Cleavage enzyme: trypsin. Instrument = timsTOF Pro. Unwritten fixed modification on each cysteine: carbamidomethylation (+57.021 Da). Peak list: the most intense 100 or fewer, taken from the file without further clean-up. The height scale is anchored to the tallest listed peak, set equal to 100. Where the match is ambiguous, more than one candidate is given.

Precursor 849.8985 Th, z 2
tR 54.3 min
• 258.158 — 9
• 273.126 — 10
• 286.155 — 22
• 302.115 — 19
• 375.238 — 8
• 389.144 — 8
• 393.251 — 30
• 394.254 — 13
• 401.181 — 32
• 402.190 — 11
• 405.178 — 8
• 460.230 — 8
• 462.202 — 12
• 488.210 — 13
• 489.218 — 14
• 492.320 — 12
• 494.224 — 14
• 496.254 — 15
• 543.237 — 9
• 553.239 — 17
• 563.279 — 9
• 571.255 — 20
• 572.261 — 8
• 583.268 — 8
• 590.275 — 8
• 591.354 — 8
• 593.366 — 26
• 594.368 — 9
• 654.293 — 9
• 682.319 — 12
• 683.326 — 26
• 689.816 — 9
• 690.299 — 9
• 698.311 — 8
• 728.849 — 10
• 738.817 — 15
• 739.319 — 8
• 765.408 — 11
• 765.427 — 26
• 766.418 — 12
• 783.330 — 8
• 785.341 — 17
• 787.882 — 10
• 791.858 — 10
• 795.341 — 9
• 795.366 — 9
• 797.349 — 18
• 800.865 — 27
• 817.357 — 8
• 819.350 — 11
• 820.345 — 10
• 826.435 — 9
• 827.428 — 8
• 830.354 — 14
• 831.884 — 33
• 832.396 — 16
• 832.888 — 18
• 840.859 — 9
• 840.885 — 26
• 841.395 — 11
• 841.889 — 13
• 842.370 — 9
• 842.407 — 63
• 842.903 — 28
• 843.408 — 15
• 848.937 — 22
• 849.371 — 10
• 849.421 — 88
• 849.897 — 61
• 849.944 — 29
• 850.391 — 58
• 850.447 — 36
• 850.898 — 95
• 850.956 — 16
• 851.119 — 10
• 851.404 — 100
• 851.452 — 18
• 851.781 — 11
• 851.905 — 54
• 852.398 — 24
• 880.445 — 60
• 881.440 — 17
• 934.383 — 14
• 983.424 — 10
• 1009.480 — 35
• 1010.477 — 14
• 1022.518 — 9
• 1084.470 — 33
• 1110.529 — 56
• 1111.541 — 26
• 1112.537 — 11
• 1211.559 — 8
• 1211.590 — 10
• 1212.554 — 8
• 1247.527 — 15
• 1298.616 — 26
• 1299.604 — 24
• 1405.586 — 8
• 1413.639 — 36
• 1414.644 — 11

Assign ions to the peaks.
y_3 +VFK = 393.251, y_4 +V = 492.320, y_5 +T = 593.366, y_7 +GD = 765.408, y_8 +N[Deamidated] = 880.445, y_9 +E = 1009.480, y_10 +T = 1110.529, y_11 +T = 1211.590, y_12 +S = 1298.616, y_13 +D = 1413.639, b_2 +VW = 286.155, b_3 +D = 401.181, b_4 +S = 488.210, b_6 +TT = 690.299, b_7 +E = 819.350, b_8 +N[Deamidated] = 934.383, b_13 = 1405.586, y_3-H2O = 375.238, y_13-H2O++ = 698.311, y_14-NH3++ = 791.858, b_5-H2O = 571.255, a_2 = 258.158, precursor-H2O++ = 840.885, precursor++ = 849.897, internal WDS = 389.144, y_3 iso1 = 394.254, b_5-H2O iso1 = 572.261, y_5 iso1 = 594.368, y_8 iso1 = 881.440, y_9 iso1 = 1010.477, y_10 iso1 = 1111.541, y_10 iso2 = 1112.537, y_13 iso1 = 1414.644

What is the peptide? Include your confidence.
VWDSTTEN[Deamidated]GDTVVFK (99%)

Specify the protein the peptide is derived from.
Aldose 1-epimerase (EDS130_LOCUS12608, A0A814N7M6, Adineta ricciae), residues 118 to 132 (not unique: other genes encoding it, 1).

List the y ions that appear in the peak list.
y3, y4, y5, y7, y8, y9, y10, y11, y12 and y13.

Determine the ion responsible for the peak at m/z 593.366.
m/z 593.366 is identified as y_5, representing the last 5 residues (TVVFK), charge 1+.

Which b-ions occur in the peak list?
b2, b3, b4, b6, b7, b8 and b13.